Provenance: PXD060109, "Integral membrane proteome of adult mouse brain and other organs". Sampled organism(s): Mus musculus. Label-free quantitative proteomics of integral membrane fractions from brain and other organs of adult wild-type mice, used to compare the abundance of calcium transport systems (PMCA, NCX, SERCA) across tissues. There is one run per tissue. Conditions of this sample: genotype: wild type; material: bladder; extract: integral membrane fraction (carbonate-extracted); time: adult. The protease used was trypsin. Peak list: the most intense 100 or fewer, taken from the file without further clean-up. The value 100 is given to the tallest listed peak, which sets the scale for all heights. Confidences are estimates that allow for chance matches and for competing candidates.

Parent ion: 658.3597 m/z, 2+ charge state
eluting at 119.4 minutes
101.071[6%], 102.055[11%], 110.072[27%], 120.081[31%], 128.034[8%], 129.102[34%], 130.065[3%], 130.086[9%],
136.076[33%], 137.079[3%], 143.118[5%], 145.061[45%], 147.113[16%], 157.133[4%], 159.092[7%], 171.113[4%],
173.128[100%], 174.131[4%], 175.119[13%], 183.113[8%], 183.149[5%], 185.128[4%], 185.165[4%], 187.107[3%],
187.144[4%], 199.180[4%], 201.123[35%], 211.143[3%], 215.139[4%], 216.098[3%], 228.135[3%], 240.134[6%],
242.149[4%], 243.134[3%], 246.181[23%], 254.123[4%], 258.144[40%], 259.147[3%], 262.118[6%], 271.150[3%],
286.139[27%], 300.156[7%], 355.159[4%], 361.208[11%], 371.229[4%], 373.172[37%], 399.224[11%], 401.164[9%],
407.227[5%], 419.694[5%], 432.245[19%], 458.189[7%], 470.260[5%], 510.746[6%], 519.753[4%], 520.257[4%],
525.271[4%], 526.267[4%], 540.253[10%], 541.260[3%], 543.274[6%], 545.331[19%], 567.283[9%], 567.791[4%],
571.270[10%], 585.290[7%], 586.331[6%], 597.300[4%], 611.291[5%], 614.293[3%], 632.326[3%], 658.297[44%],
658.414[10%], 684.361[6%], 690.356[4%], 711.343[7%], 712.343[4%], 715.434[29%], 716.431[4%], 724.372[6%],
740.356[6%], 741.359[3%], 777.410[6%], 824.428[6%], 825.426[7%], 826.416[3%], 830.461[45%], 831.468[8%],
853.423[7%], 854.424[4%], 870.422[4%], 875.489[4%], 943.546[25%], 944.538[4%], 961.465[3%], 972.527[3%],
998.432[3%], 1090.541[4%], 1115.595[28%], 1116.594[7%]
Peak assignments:
y1-H2O	129.10
y1-NH3	130.09
internal GI-CO	143.12
y1	147.11
internal IA-CO	157.13
internal GI	171.11
a2	173.13
a2+i	174.13
b2-H2O	183.11
internal IA	185.13
b2	201.12
y2	246.18
internal LD[Carbamidomethyl]-CO	258.14
internal LD[Carbamidomethyl]-CO+i	259.15
internal LD[Carbamidomethyl]	286.14
internal IAD	300.16
b3-H2O	355.16
y3	361.21
b3	373.17
internal LD[Carbamidomethyl]L	399.22
internal D[Carbamidomethyl]LD	401.16
y4	432.25
internal D[Carbamidomethyl]LDG	458.19
y5	545.33
y7	715.43
y7+i	716.43
y8	830.46
y8+i	831.47
y9	943.55
y10	1115.60
y10+i	1116.59
Peptide matches: {"SLD[Carbamidomethyl]LDGIIADVK": "65%", "[Carbamidomethyl]-SLDLDGIIADVK": "25%"}
Localization is not certain.
Organism: Mus musculus | Observed mass: 1314.705 Da